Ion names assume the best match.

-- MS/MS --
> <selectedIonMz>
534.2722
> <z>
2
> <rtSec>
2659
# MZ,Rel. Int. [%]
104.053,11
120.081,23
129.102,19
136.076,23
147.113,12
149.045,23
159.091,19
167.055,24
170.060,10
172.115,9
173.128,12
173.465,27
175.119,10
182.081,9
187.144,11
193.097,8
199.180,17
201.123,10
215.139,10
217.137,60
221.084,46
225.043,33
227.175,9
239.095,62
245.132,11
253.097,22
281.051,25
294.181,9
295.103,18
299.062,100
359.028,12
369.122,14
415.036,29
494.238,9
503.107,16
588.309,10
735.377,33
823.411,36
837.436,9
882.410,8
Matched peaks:
ion	m/z
y1	147.113
y7	823.411
b2	245.132
y1-18	129.102
a2	217.137
immonium M	104.053
immonium F	120.081
Top candidate: MINAVNFMK (prob. 0.90)
PTMs: none
Error: -0.5 ppm
Backbone bonds with an ion: 2 of 8
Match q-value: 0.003
Neutral mass: 1066.530 Da
Order taken from the database: M1-I2, N3-M8

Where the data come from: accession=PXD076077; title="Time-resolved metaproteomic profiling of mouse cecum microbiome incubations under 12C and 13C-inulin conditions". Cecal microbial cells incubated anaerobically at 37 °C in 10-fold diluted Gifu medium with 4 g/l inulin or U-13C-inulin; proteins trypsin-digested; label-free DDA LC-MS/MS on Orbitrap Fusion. The proteins were cleaved with trypsin. The mass spectrometer used was Orbitrap Fusion, with HCD as the fragmentation method.